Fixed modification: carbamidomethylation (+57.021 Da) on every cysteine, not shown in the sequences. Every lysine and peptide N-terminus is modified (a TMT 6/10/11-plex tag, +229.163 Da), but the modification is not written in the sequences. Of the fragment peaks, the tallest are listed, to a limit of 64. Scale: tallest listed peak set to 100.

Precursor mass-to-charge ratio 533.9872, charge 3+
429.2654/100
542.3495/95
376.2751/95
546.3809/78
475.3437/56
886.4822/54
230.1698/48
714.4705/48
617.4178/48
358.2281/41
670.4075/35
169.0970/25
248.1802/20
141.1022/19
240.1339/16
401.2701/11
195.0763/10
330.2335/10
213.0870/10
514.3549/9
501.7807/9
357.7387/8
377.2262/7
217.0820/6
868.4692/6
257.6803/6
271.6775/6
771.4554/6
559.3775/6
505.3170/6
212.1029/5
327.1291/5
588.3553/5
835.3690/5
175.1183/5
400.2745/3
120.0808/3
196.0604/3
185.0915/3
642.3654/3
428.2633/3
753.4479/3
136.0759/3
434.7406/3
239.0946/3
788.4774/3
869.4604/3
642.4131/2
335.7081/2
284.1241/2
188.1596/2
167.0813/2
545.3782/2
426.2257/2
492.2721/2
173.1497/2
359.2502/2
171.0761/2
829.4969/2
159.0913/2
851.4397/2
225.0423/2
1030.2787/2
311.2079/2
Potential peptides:
1. QALQTDPAAVK, 99%
Theoretical neutral mass: 1598.9398 Da
Error: +0.0 ppm
Matched intensity: 85%
Bonds covered: 10 of 10
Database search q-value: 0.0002
Source protein: Unconventional myosin-IXb (MYO9B, Q13459)
Organism: Homo sapiens
Measured neutral mass: 1598.940 Da
Order taken from the database: none
Labelled peaks: internal PA-CO (141.1022) | internal PA (169.0970) | internal DP-CO (185.0915) | internal DP (213.0870) | internal TD (217.0820) | cleaved tag (230.1698) | internal PAA (240.1339) | internal DPA (284.1241) | a1 (330.2335) | y5^2 (357.7387) | b1 (358.2281) | y1-NH3 (359.2502) | y1 (376.2751) | a2 (401.2701) | b2 (429.2654) | y2 (475.3437) | a3 (514.3549) | b3 (542.3495) | y3 (546.3809) | y4 (617.4178) | a4 (642.4131) | b4 (670.4075) | y5 (714.4705) | b5-H2O (753.4479) | b5 (771.4554) | y6 (829.4969) | b6-H2O (868.4692) | b6-NH3 (869.4604) | b6 (886.4822)

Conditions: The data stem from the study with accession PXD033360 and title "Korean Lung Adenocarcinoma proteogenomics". Material from Homo sapiens was analysed. Proteins were proteolysed with trypsin. Instrument: Q Exactive, HCD.